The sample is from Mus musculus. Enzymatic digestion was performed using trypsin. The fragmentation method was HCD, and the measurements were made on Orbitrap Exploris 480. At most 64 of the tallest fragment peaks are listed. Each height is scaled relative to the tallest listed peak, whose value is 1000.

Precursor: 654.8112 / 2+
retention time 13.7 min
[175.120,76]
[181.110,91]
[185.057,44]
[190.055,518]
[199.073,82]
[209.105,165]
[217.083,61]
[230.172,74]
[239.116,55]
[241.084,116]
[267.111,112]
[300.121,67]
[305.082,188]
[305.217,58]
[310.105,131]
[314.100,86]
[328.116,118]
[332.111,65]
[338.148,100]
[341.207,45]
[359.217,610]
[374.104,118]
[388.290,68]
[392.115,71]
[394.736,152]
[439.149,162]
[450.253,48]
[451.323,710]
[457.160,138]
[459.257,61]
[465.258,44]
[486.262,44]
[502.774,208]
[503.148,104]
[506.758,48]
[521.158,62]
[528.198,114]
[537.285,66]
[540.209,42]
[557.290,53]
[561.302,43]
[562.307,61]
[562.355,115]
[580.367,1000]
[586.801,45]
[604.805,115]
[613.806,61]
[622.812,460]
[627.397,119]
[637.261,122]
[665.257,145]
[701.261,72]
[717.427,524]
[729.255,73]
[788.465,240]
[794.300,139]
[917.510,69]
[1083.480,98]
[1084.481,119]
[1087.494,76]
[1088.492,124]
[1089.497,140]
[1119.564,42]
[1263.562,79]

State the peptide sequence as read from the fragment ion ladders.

With a charge of 2+, the precursor at m/z 654.8112 amounts to 1307.608 Da as a neutral molecule.

For the y series, read from the C-terminus and start from water plus a proton (19.018):
y1 451.323: +432.305 = K(+304.21)
y2 580.367: +129.044 = E
y3 717.427: +137.060 = H
y4 788.465: +71.038 = A
y5 917.510: +129.045 = E
y7 1119.564: +202.054 = possibly D + S
Delta (MH+ - last y): 189.05 = M(+15.99) with the terminal +42.01

b ions: N-terminus first, starting mass one proton (1.007):
b1 190.055: +189.048 = M(+15.99) with the terminal +42.01
b2 305.082: +115.027 = D
b3 392.115: +87.033 = S
b4 521.158: +129.043 = E
b6 729.255: +208.097 = possibly A + H
The whole peptide (MH+ - H2O) lies 561.35 above the last b ion, matching possibly E + K(+304.21)

The matched sequence, [Acetyl]-M[Oxidation]DSEAHEK[TMTpro], has a theoretical mass of 1307.599 Da.

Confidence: 0.99
Annotation: 181.11 = int AH-28, 190.06 = b1, 199.07 = int SE-18, 209.11 = int AH, 217.08 = int SE, 239.12 = int HE-28, 241.08 = b2-64, 267.11 = int HE, 305.08 = b2, 305.22 = whole tag, 314.10 = int DSE-18, 328.12 = b3-64, 332.11 = int DSE, 338.15 = int EAH, 374.10 = b3-18, 392.12 = b3, 394.74 = y4(2+), 450.25 = y5-18(2+), 451.32 = y1, 457.16 = b4-64, 459.26 = y5(2+), 502.77 = y6(2+), 503.15 = b4-18, 521.16 = b4, 528.20 = b5-64, 562.36 = y2-18, 580.37 = y2, 622.81 = precursor-64(2+), 665.26 = b6-64, 701.26 = a6, 717.43 = y3, 729.26 = b6, 788.47 = y4, 794.30 = b7-64, 917.51 = y5, 1119.56 = y7